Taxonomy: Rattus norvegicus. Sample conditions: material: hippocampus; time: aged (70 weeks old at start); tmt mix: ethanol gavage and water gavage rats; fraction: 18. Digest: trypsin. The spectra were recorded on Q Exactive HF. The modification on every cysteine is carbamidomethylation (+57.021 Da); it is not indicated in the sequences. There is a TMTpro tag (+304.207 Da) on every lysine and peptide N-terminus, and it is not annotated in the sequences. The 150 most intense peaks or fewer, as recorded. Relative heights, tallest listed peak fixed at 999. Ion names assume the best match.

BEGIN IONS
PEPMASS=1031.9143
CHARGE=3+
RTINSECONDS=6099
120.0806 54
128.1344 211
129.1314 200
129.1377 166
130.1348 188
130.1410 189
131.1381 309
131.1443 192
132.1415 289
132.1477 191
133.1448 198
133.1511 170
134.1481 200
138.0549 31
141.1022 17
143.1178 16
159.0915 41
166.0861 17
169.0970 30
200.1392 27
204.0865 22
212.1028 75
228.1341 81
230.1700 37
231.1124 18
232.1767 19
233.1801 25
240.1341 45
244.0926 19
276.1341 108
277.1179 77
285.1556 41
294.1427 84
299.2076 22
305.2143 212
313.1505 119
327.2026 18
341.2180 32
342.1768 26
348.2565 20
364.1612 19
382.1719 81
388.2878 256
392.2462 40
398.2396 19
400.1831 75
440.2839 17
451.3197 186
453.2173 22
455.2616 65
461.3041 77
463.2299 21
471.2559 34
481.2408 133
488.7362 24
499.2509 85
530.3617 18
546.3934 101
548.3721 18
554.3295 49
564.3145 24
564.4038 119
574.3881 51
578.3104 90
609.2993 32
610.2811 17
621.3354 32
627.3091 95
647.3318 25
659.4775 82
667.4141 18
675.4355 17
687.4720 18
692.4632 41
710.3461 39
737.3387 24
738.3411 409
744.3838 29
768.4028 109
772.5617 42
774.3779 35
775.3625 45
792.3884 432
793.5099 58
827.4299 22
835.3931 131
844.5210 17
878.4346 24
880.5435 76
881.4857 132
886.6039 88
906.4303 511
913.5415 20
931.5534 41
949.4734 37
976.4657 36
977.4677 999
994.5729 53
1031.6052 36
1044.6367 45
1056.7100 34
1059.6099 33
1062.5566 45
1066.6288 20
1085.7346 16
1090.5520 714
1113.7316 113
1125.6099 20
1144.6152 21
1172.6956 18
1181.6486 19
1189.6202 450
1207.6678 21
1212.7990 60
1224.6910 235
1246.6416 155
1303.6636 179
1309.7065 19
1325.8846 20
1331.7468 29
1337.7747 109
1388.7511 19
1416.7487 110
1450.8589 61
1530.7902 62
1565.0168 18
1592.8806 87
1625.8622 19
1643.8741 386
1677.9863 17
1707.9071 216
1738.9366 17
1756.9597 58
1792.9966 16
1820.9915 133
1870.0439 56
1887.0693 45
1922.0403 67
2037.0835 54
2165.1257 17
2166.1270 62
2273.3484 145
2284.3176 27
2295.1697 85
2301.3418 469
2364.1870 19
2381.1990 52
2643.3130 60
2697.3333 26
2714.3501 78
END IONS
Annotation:
| m/z | ion |
|---|---|
| 166.0861 | y1 |
| 294.1427 | y2 |
| 792.3884 | y7 |
| 1224.6910 | y8 |
| 1337.7747 | y9 |
| 1450.8589 | y10 |
| 1677.9863 | y12 |
| 392.2462 | b1 |
| 578.3104 | b3 |
| 738.3411 | b4 |
| 835.3931 | b5 |
| 906.4303 | b6 |
| 977.4677 | b7 |
| 1090.5520 | b8 |
| 1189.6202 | b9 |
| 1246.6416 | b10 |
| 1303.6636 | b11 |
| 1416.7487 | b12 |
| 1530.7902 | b13 |
| 1643.8741 | b14 |
| 1756.9597 | b15 |
| 1870.0439 | b16 |
| 276.1341 | y2-H2O |
| 277.1179 | y2-NH3 |
| 774.3779 | y7-H2O |
| 775.3625 | y7-NH3 |
| 1207.6678 | y8-NH3 |
| 1625.8622 | b14-H2O |
| 1738.9366 | b15-H2O |
| 2284.3176 | b17-H2O |
| 710.3461 | a4 |
| 878.4346 | a6 |
| 949.4734 | a7 |
| 1062.5566 | a8 |
| 1388.7511 | a12 |
| 141.1022 | internal PA-CO |
| 169.0970 | internal PA |
| 200.1392 | internal IN-CO |
| 212.1028 | internal PN |
| 228.1341 | internal IN |
| 240.1341 | internal PAA |
| 285.1556 | internal GIN |
| 313.1505 | internal PNT |
| 327.2026 | internal IVGG |
| 341.2180 | internal INL |
| 342.1768 | internal GGIN |
| 398.2396 | internal GINL |
| 400.1831 | internal PNTS |
| 499.2509 | internal PNTSV |
| 530.3617 | internal KP |
| 546.3934 | internal LK |
| 627.3091 | internal PNTSVQ |
| 659.4775 | internal LLK |
| 772.5617 | internal LLLK |
| 120.0806 | imm F |
| 305.2143 | cleaved tag |
| 128.1344 | reporter ion |
| 129.1314 | reporter ion |
| 129.1377 | reporter ion |
| 130.1348 | reporter ion |
| 130.1410 | reporter ion |
| 131.1381 | reporter ion |
| 131.1443 | reporter ion |
| 132.1415 | reporter ion |
| 132.1477 | reporter ion |
| 133.1448 | reporter ion |
| 133.1511 | reporter ion |
| 134.1481 | reporter ion |
Candidates:
1. SGECPAAIVGGINLLLKPNTSVQF - near certain, 99%
Molecular formula: C126[13C]14H231N31[15N]4O40S; Matched intensity: 68%; Backbone bonds with an ion: 18 of 23; From protein: Fatty acid synthase (Fasn, P12785); Residues: 177-200; Taxon: Rattus norvegicus; Order taken from the database: G2-E3, P18-V22